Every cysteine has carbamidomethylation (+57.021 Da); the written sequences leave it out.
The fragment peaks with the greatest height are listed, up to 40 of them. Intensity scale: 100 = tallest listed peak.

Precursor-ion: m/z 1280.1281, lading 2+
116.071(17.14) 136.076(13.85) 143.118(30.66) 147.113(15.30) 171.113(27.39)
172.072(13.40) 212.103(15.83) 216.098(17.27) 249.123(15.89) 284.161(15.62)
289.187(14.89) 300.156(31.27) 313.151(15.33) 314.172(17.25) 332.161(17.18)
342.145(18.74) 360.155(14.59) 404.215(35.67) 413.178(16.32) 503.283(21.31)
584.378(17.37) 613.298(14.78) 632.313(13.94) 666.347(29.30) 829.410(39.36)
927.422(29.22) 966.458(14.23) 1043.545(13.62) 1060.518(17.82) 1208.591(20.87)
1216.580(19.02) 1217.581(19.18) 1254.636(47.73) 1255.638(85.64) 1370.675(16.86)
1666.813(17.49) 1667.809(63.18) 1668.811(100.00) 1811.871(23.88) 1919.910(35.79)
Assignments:
147.113 y1 +K
289.187 y3 +AA
404.215 y4 +D
503.283 y5 +V
666.347 y6 +Y
829.410 y7 +Y
1043.545 y9 +TL
1811.871 y16
171.113 b2 +GI
300.156 b3 +E
143.118 a2
413.178 int PNSN
136.076 immonium Y
What it could be:
#1 GIEFTTVEPNSNLNTLYYVDAAK: probable, 90%
PTMs: none | Calculated mass: 2558.2540 Da | Precursor error: -4.8 ppm | Intensity explained: 31% | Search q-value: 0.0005

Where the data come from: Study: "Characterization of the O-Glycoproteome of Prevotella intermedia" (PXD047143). Biological source: Prevotella intermedia ATCC 25611 = DSM 20706. Sample details: strain: ATCC 25611. The digestion used trypsin. The peptides were measured on Orbitrap Fusion Lumos.